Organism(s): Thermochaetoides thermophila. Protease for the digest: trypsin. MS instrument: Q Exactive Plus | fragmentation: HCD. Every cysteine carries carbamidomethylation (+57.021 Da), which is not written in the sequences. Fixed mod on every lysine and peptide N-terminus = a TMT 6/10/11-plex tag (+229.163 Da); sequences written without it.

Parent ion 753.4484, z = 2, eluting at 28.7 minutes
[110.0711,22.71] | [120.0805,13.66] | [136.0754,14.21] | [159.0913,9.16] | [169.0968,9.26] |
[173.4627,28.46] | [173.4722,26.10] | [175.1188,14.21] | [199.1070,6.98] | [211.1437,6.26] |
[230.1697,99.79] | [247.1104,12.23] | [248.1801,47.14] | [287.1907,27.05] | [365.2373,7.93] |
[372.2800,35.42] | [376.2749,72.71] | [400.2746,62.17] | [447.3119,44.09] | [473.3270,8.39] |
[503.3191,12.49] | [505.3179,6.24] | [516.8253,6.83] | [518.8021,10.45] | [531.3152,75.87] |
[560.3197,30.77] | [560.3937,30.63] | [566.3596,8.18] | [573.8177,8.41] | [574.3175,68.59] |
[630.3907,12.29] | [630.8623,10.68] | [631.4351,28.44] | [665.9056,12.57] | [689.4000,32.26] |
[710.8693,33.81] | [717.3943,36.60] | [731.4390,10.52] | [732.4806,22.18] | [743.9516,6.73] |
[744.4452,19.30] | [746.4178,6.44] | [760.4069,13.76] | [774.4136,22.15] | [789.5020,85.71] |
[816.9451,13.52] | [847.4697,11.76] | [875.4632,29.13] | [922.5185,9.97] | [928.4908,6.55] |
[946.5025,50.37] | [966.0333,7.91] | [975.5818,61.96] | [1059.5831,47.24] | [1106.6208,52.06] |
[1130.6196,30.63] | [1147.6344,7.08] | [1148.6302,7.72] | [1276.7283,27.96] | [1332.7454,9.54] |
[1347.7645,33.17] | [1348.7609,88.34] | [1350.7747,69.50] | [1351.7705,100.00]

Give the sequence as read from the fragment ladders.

In neutral form, the 2+ precursor at m/z 753.4484 has a mass of 1504.882 Da.

For the y series, read from the C-terminus and start from water plus a proton (19.018):
y1 376.2749: +357.2571 = K(+229.16)
y2 447.3119: +71.0370 = A
y3 560.3937: +113.0818 = L/I
y4 631.4351: +71.0414 = A
y5 732.4806: +101.0455 = T
y6 789.5020: +57.0214 = G
y7 975.5818: +186.0798 = W
y8 1106.6208: +131.0390 = M
The whole peptide (MH+) lies 399.27 above the last y ion, matching a gap that could be A + V, or G + L/I, after taking off the terminal +229.16

Starting from a proton (1.007), the b series reads from the N-terminus:
b1 287.1907: +286.1834 = G with the terminal +229.16
b2 400.2746: +113.0839 = L/I
b3 531.3152: +131.0406 = M
b4 717.3943: +186.0791 = W
b5 774.4136: +57.0193 = G
b6 875.4632: +101.0496 = T
b7 946.5025: +71.0393 = A
b8 1059.5831: +113.0806 = L/I
b9 1130.6196: +71.0365 = A
The last b ion falls 357.26 short of MH+ minus water, which corresponds to K(+229.16)

The peptide that matches is GIMWGTALAK, with a calculated mass of 1504.884 Da. These steps cannot tell L from I.

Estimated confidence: 99%
Ion assignments:
m/z 230.1697: intact tag
m/z 789.5020: y6
m/z 531.3152: b3
m/z 376.2749: y1
m/z 400.2746: b2
m/z 975.5818: y7
m/z 1106.6208: y8
m/z 946.5025: b7
m/z 1059.5831: b8
m/z 447.3119: y2
m/z 717.3943: b4
m/z 372.2800: a2
m/z 689.4000: a4
m/z 560.3937: y3
m/z 1130.6196: b9
m/z 875.4632: b6
m/z 631.4351: y4
m/z 287.1907: b1
m/z 732.4806: y5
m/z 774.4136: b5
m/z 744.4452: precursor-H2O^2+
m/z 503.3191: a3
m/z 847.4697: a6
m/z 159.0913: immonium W
m/z 928.4908: b7-H2O
m/z 746.4178: a5